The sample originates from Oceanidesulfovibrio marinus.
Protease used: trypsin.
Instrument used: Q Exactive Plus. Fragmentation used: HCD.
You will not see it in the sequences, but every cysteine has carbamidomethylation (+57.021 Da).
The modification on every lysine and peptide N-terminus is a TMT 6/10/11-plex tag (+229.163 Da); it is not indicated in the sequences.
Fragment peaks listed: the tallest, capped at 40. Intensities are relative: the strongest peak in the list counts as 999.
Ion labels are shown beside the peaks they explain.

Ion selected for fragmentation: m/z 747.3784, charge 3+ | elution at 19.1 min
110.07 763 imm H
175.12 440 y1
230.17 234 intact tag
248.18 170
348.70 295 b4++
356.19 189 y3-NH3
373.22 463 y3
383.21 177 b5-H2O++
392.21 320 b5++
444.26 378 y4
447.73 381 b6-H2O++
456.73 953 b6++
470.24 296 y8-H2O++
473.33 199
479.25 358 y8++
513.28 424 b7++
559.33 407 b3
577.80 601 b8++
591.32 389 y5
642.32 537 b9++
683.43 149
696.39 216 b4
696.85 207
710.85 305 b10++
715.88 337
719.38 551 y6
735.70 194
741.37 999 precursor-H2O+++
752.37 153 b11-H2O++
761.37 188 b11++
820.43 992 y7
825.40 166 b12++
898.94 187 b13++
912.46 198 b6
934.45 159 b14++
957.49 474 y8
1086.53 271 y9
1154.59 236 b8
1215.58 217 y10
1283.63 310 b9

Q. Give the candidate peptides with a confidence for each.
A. TVEHSELEEHTQFAPTR
Match confidence: almost certain, 99%

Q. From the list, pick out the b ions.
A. b3, b4, b5, b6, b7, b8, b9, b10, b11, b12, b13 and b14.

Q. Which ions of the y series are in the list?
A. y1, y3, y4, y5, y6, y7, y8, y9 and y10.

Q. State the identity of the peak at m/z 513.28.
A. What appears at m/z 513.28 is b7++, namely the first 7 residues (TVEHSEL), charge 2+.